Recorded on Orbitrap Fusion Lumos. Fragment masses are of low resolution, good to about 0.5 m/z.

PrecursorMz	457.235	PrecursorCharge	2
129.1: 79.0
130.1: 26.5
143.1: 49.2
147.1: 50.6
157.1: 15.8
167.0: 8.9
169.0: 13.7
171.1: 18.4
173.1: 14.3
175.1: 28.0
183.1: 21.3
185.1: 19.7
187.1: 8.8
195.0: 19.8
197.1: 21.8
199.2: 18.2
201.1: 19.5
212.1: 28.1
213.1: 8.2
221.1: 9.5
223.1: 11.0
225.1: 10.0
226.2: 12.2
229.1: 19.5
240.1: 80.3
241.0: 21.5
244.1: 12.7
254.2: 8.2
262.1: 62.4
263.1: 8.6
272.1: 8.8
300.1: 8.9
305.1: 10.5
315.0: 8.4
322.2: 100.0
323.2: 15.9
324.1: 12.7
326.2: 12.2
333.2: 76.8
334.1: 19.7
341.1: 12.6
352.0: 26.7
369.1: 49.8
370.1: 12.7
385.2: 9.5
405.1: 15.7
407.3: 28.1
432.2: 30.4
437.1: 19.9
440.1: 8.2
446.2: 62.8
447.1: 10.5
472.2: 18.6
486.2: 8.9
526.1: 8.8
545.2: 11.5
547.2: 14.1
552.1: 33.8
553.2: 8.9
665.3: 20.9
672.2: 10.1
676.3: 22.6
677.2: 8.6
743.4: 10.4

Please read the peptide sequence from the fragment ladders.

Precursor neutral mass is 912.455 Da (m/z 457.235, charge state 2+).

y-ion series, C-terminus onward, starting at 19.018 (water plus a proton):
y1 147.1: +128.1 = K/Q
y2 262.1: +115.0 = D
y3 333.2: +71.1 = A
y4 446.2: +113.0 = L/I
Going from the last y ion to the whole peptide (MH+): 467.3 = a gap (residues unknown)

The b ladder begins at 1.007 (a proton) and is read from the N-terminus:
b? 240.1: +239.1 = a gap (residues unknown)
b? 369.1: +129.0 = E

Between the cleavages of b 369.1 and y 446.2, by the precursor mass: 99.2 = V

Putting the steps together: <239.1>EVLAD(K/Q). This is not a full sequence. Leu and Ile weigh the same, so both are written L.

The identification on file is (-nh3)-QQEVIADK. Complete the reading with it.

Gap 239.1 -> (-nh3)-QQ (239.091)
Calculated mass 912.455 Da; observed 912.455 Da.

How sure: secure, 99%
What each peak is: y1 at 147.1, y2 at 262.1, y3 at 333.2, y4 at 446.2, b2 at 240.1, b3 at 369.1, y1-H2O at 129.1, y2-H2O at 244.1, b3-NH3 at 352.0, a2 at 212.1, a3 at 341.1, b3 isotope at 370.1, y4 isotope at 447.1